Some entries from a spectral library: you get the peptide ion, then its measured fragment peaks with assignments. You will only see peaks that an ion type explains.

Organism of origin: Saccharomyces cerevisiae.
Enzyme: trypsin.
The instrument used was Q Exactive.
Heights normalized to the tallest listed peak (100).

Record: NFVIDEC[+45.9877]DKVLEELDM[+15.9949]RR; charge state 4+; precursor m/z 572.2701
175.118 17 y1
185.164 48 internal-VI-CO
201.122 20 internal-ID-CO
207.630 8 y3-CH4SO(2+)
213.159 5 internal-VI
229.117 22 internal-ID
234.122 100 a2
239.630 22 y3(2+)
262.117 27 b2
358.161 7 internal-IDE
361.186 15 b3
414.254 5 y3-CH4SO
478.253 7 y3
507.271 7 y8-CH4SO(2+)
539.265 17 y8(2+)
588.801 8 y9(2+)
604.930 9 y14(3+)
620.853 9 y10-CH4SO(2+)
652.850 9 y10(2+)
784.861 8 y12(2+)
817.386 6 y6-H2O
849.379 15 y13(2+)
849.885 18 y13(2+) isotope
874.896 26 y14-CH4SO(2+)
906.895 58 y14(2+)
Match confidence: 99%

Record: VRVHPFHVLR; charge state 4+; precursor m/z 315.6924
110.071 88 imm(H)
112.087 5 imm(R-NH3)
120.081 100 b2-NH3(2+)
158.092 6 y1-NH3
175.118 43 y1
209.138 4 internal-VH-CO
237.133 3 internal-VH
239.149 16 b2-NH3
246.654 5 b4(2+)
256.175 16 b2
257.139 5 internal-FH-CO
262.667 17 y4(2+)
271.175 5 y2-NH3
285.133 6 internal-FH
288.202 42 y2
327.248 6 a3
336.201 6 y5(2+)
355.247 2 b3
382.185 4 internal-HPF
384.728 7 y6(2+)
387.270 34 y3
464.305 4 a4
492.303 18 b4
524.330 27 y4
671.393 19 y5
708.425 9 a6
736.419 13 b6
Match confidence: 99%

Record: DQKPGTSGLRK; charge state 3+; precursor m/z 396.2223
84.045 29 imm(Q-NH3)
84.081 65 imm(K-NH3)
86.097 60 imm(L/I)
88.040 25 a1
129.102 100 y1-H2O
130.086 10 y1-NH3
147.113 38 y1
244.093 13 b2
280.681 8 y5(2+)
408.239 40 y8(2+)
472.284 9 y9(2+)
473.321 10 y4
560.349 26 y5
718.417 13 y7
815.470 10 y8
Match confidence: 99%

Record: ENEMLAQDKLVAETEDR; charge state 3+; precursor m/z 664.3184
175.119 32 y1
200.102 6 internal-AQ
216.098 6 a2
226.081 26 b2-H2O
244.092 22 b2
244.130 8 internal-DK
290.145 8 y2
315.128 7 internal-AQD
355.125 43 b3-H2O
372.184 15 internal-QDK
373.136 8 b3
428.215 5 internal-LAQD
486.163 21 b4-H2O
520.231 24 y4
643.318 5 y11-H2O(2+)
649.276 35 y5
687.848 23 y12(2+)
720.313 100 y6
744.385 15 y13(2+)
809.906 18 y14(2+)
819.378 50 y7
874.424 5 y15(2+)
932.466 35 y8
1154.555 18 b10-H2O
1175.590 15 y10
Match confidence: 99%

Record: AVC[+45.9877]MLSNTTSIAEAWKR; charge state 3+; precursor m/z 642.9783
143.117 100 a2
159.091 7 imm(W)
171.112 49 b2
173.127 6 internal-LS-CO
175.119 28 y1
201.123 16 internal-LS
202.082 7 internal-SN
217.135 7 internal-ML-CO
245.129 6 internal-ML
253.050 24 internal-C[+45.9877]M-CO
281.043 37 internal-C[+45.9877]M
303.213 14 y2
320.108 30 b3
489.293 7 y3
560.330 21 y4
682.349 14 y12(2+)
689.372 15 y5
730.378 7 y13-NH3(2+)
738.889 14 y13(2+)
760.407 49 y6
873.490 24 y7
878.916 5 y15(2+)
960.518 50 y8
1061.573 46 y9
1162.616 19 y10
1276.651 16 y11
1346.685 6 y12-NH3
1363.681 25 y12
Match confidence: 99%

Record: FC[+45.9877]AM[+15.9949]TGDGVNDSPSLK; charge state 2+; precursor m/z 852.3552
120.080 32 imm(F)
129.102 17 y1-H2O
130.086 6 y1-NH3
147.112 10 y1
185.091 5 internal-SP
219.079 27 internal-AM[+15.9949]
231.078 6 internal-M[+15.9949]T-H2O
249.090 7 internal-M[+15.9949]T
269.077 56 a2
297.071 35 b2
320.127 5 internal-AM[+15.9949]T
368.110 64 b3
444.280 100 y4
515.141 10 b4
531.314 63 y5
586.281 6 y12-H2O(2+)
646.339 11 y6
760.378 63 y7
916.467 66 y9
1031.497 23 y10
1088.518 84 y11
1171.555 21 y12-H2O
1189.560 90 y12
1336.600 7 y13
Match confidence: 99%